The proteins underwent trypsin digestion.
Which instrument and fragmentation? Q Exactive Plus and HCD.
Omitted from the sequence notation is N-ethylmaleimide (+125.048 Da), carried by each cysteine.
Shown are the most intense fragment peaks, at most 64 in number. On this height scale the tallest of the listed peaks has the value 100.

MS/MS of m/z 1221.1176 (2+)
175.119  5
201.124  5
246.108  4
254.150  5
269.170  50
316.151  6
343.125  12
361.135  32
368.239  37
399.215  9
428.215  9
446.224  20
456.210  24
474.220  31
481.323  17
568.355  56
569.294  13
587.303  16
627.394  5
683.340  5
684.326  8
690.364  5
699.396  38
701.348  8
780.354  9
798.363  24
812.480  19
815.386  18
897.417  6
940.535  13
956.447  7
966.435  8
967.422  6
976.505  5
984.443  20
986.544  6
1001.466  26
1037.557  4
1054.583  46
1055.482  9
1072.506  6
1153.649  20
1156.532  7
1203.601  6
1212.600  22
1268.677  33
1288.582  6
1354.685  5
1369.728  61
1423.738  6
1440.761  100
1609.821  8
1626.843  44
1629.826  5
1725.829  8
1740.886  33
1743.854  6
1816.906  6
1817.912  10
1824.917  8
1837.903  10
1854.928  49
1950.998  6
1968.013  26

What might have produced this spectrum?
{"SASDILNNWATDVNQLMSLVNK[Label:13C(6)15N(2)]": "99%"}

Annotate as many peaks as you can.
SL internal (201.12), b3 (246.11), y2 (269.17), SDI internal (316.15), b4-18 (343.13), b4 (361.14), y3 (368.24), a5 (446.22), b5-18 (456.21), b5 (474.22), y4 (481.32), y5 (568.36), b6-18 (569.29), b6 (587.30), b7-18 (683.34), b7-17 (684.33), y6 (699.40), b7 (701.35), b8-17 (798.36), y7 (812.48), b8 (815.39), y8 (940.54), b9-17 (984.44), b9 (1001.47), y9-17 (1037.56), y9 (1054.58), b10-17 (1055.48), b10 (1072.51), y10 (1153.65), b11-17 (1156.53), parent-17^2 (1212.60), y11 (1268.68), b12 (1288.58), y12 (1369.73), y13-17 (1423.74), y13 (1440.76), y14-17 (1609.82), y14 (1626.84), y15 (1740.89), y16-17 (1837.90), y16 (1854.93), y17-17 (1951.00), y17 (1968.01)